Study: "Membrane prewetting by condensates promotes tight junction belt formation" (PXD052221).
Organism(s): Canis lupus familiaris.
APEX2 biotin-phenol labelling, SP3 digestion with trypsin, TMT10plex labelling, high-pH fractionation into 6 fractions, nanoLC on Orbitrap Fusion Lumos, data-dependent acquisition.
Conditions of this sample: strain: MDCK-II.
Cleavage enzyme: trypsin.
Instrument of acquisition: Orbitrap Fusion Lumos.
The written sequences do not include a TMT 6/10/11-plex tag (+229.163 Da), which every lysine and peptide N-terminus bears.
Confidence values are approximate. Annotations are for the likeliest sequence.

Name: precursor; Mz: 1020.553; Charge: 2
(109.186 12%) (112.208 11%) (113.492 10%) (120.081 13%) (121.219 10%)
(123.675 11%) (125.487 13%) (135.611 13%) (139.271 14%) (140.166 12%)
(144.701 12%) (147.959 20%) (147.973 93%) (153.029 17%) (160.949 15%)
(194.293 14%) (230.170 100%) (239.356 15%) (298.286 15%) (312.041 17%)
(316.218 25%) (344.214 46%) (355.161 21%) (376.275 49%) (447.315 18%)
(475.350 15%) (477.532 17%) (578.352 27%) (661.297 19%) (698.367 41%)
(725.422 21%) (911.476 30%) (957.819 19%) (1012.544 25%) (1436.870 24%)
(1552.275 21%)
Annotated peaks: 376.275 [y1 +K] | 447.315 [y2 +A] | 578.352 [y3 +M] | 725.422 [y4 +F] | 344.214 [b1 +N] | 698.367 [b4 +PEQ] | 911.476 [b6 +VN] | 316.218 [a1] | 355.161 [internal PEQ] | 120.081 [imm(F)] | 230.170 [whole tag]
Putative peptide: NPEQVNLYQFMAK
Estimated probability: 99%
Chemical formula: C87[13C]8H148N20[15N]2O25S; Explained intensity: 46%; Backbone bonds with an ion: 7 of 12; Protein: Methionine--tRNA ligase, cytoplasmic (MARS1, A0A8C0MJ30); Location: 542-554; Neutral mass: 2039.091 Da; Residues whose order the peaks leave open: P2-Q4, V5-N6, L7-Q9